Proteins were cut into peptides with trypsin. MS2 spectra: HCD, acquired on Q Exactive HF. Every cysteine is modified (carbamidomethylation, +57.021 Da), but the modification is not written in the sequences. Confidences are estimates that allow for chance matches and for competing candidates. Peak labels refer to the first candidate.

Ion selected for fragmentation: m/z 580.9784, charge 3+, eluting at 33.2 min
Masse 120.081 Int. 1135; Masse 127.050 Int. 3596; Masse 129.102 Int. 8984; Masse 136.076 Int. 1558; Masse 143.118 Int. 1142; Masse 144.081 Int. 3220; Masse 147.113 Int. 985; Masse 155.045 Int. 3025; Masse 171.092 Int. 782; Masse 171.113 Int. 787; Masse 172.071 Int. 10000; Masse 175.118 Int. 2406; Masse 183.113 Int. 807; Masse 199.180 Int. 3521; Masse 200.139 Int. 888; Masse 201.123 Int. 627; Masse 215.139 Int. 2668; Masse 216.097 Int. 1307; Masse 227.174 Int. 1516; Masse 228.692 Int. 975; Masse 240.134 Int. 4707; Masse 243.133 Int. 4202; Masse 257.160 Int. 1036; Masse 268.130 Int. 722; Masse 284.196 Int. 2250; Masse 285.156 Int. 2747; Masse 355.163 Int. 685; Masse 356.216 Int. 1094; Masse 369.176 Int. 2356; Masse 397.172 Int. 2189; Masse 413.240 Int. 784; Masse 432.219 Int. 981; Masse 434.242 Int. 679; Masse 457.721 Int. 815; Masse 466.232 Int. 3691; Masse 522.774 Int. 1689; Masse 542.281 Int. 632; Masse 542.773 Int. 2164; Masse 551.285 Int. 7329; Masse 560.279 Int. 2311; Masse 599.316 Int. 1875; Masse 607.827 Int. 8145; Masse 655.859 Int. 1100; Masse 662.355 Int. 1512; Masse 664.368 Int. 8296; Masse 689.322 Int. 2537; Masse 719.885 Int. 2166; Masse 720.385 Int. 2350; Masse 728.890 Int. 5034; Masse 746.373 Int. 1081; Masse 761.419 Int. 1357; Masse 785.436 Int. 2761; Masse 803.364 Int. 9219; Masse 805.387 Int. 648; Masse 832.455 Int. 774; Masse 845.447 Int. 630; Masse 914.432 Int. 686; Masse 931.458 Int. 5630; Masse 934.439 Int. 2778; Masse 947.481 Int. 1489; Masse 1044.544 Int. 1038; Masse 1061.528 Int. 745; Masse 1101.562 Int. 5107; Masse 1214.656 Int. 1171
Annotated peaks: y1 (175.118), y3 (432.219), y4 (560.279), y5 (689.322), y6 (803.364), y7 (931.458), y7(2+) (466.232), y8 (1044.544), y8(2+) (522.774), y9 (1101.562), y9(2+) (551.285), y10 (1214.656), y10(2+) (607.827), y11(2+) (664.368), y12(2+) (728.890), y13(2+) (785.436), b2 (172.071), b3 (285.156), y7-NH3 (914.432), y7-NH3(2+) (457.721), y9-H2O(2+) (542.281), y9-NH3(2+) (542.773), y10-NH3(2+) (599.316), y11-NH3(2+) (655.859), y12-H2O(2+) (719.885), b2-NH3 (155.045), b3-NH3 (268.130), b4-NH3 (397.172), a3 (257.160), int. LG-CO (143.118), int. LG (171.113), int. LL-CO (199.180), int. LE-CO (215.139), int. LL (227.174), int. LE (243.133), int. LLG (284.196), int. LEL (356.216), int. ELLG (413.240), y12-H2O(2+) iso1 (720.385)
Sequence: GNLELLGLKNEQQER
Confidence in the match: 99%
Chemical formula: C73H125N23O26; Calculated monoisotopic mass: 1739.9166 Da; Precursor error: -1.9 ppm; Matched intensity: 73%; Order not shown by the fragments: G1-N2, Q13-E14